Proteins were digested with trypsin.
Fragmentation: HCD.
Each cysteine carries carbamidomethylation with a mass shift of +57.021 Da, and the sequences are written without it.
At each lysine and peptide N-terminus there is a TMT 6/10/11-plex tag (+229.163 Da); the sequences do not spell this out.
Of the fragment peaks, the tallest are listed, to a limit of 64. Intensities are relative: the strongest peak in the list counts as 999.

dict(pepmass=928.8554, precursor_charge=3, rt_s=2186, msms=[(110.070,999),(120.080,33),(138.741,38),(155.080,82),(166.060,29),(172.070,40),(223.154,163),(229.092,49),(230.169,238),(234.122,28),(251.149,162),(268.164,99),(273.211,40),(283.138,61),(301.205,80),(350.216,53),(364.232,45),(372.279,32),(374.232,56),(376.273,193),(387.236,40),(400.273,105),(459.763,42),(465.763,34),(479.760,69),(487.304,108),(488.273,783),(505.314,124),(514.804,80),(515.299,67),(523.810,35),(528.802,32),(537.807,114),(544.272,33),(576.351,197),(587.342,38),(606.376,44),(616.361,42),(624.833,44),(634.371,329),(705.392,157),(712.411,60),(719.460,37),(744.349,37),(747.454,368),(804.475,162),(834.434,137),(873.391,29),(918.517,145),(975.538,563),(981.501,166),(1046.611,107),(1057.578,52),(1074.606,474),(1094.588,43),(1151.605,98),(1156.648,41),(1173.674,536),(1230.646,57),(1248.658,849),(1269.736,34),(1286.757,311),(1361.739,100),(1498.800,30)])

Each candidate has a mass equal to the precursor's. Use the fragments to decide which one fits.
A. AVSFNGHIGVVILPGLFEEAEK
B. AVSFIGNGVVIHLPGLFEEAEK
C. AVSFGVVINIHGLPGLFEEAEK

The answer is AVSFIGNGVVIHLPGLFEEAEK, option B. For the b and y ions, the match counts are 16 for A, 24 for B and 16 for C.

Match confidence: 99%
Fragment assignments: y1 at 376.27 | y2 at 505.31 | y3 at 576.35 | y4 at 705.39 | y5 at 834.43 | y6 at 981.50 | y7 at 1094.59 | y8 at 1151.61 | y9 at 1248.66 | y9^2 at 624.83 | y10 at 1361.74 | y11 at 1498.80 | b1 at 301.21 | b2 at 400.27 | b3 at 487.30 | b4 at 634.37 | b5 at 747.45 | b6 at 804.48 | b7 at 918.52 | b8 at 975.54 | b9 at 1074.61 | b10 at 1173.67 | b11 at 1286.76 | b12^2 at 712.41 | y9-H2O at 1230.65 | b4-H2O at 616.36 | b9-NH3 at 1057.58 | b10-NH3 at 1156.65 | b11-NH3 at 1269.74 | a1 at 273.21 | a2 at 372.28 | a4 at 606.38 | a5 at 719.46 | a9 at 1046.61 | PG internal at 155.08 | GN internal at 172.07 | IH-CO internal at 223.15 | GNG internal at 229.09 | IH internal at 251.15 | LPG internal at 268.16 | VIH internal at 350.22 | IHL internal at 364.23 | PGLFE internal at 544.27 | immonium H at 110.07 | immonium F at 120.08 | cleaved tag at 230.17